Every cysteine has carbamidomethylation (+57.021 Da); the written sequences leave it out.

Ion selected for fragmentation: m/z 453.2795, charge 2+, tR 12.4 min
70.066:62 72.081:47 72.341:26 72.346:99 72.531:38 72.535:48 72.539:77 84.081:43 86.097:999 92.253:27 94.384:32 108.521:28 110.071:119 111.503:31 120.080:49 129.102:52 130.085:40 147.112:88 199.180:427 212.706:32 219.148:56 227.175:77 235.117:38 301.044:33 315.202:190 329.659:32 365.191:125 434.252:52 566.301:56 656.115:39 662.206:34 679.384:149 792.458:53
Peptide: LILNHPAK
P(correct): 0.99
Modifications: none
Molecular formula: C42H72N12O10
Explained intensity: 76%
Cleavages seen: 4 of 7
From protein: Uncharacterized protein (NITMOv2_3612, A0A0K2GGP3)
Location: 56-63
Precursor neutral mass: 904.544 Da
Interpreted peaks: 70.07: Imm-P, 84.08: Imm-K-NH3, 86.10: Imm-L/I, 110.07: Imm-H, 129.10: y(1)-H2O, 130.09: y(1)-NH3, 147.11: y(1), 199.18: a(2), 227.18: b(2), 235.12: internal-HP, 315.20: y(3), 365.19: internal-LNH, 434.25: y(4)-H2O, 566.30: y(5), 679.38: y(6)

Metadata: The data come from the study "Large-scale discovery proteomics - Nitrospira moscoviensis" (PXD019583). Sample: Nitrospira moscoviensis. Experimental condition: run type: fraction series; strain: M-1; genome: NZ_CP011801.1; material: cells; medium: NOB mineral salts medium with nitrite; setting: membrane bioreactor, steady state; extract: soluble protein fraction, high pH reversed-phase fractionated; fraction: high pH fraction 4. Protein cleavage by trypsin. The mass spectrometer was Q Exactive.